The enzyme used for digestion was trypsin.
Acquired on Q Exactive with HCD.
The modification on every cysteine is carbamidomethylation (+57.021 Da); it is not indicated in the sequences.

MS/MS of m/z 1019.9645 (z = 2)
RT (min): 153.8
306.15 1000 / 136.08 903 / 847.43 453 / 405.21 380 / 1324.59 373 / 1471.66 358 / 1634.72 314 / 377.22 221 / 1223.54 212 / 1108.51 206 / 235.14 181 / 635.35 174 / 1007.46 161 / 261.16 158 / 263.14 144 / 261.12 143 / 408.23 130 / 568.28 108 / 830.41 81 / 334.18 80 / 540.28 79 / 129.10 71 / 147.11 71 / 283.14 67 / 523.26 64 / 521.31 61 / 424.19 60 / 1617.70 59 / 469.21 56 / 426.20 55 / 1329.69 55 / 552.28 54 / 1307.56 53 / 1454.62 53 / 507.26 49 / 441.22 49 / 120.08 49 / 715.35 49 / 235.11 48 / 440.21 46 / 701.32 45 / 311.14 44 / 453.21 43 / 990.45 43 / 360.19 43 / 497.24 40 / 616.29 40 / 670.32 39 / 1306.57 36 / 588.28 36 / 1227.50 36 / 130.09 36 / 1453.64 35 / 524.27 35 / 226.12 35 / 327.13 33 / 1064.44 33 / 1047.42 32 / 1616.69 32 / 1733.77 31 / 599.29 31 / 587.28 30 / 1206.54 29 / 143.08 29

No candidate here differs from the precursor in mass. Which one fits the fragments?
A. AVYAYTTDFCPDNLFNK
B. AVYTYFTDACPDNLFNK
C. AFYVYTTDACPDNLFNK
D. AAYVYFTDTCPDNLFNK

Answer: D
Matching b and y ions: 12 for A, 8 for B, 7 for C and 17 for D.

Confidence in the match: 99%
Fragment ions:
147.11	y1
261.16	y2
521.31	y4
635.35	y5
847.43	y7
1007.46	y8
1108.51	y9
1223.54	y10
1324.59	y11
1471.66	y12
1634.72	y13
1733.77	y14
143.08	b2
306.15	b3
405.21	b4
568.28	b5
715.35	b6
129.10	y1-H2O
130.09	y1-NH3
830.41	y7-NH3
1306.57	y11-H2O
1307.56	y11-NH3
1453.64	y12-H2O
1454.62	y12-NH3
1617.70	y13-NH3
377.22	a4
540.28	a5
235.11	int. AY
235.14	int. YV-CO
263.14	int. YV
283.14	int. YF-CO
311.14	int. YF
327.13	int. PDN
334.18	int. AYV
426.20	int. YVY
440.21	int. PDNL
497.24	int. AYVY
587.28	int. PDNLF
120.08	imm. F
136.08	imm. Y